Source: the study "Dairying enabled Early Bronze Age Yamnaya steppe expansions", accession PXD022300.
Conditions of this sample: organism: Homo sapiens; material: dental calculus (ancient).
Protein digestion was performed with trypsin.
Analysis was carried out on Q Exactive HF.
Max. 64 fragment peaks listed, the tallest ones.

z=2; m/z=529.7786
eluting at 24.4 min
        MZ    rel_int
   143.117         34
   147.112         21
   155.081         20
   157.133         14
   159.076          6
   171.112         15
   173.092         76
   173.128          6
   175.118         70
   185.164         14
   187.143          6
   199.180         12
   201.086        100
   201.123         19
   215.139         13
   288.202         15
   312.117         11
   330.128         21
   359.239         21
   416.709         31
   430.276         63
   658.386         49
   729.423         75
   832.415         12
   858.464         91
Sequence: AEEAEVAALR
Est. probability: 99%
Formula: C44H75N13O17
Calculated monoisotopic mass: 1057.5404 Da
Bonds covered: 7 of 9
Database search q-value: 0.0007
Order not fixed by the main ion series: A1-E2, E5-V6
Fragment assignments: 175.118 -> y1 | 288.202 -> y2 | 359.239 -> y3 | 430.276 -> y4 | 658.386 -> y6 | 729.423 -> y7 | 858.464 -> y8 | 201.086 -> b2 | 330.128 -> b3 | 312.117 -> b3-H2O | 173.092 -> a2 | 143.117 -> internal-VA-CO | 171.112 -> internal-VA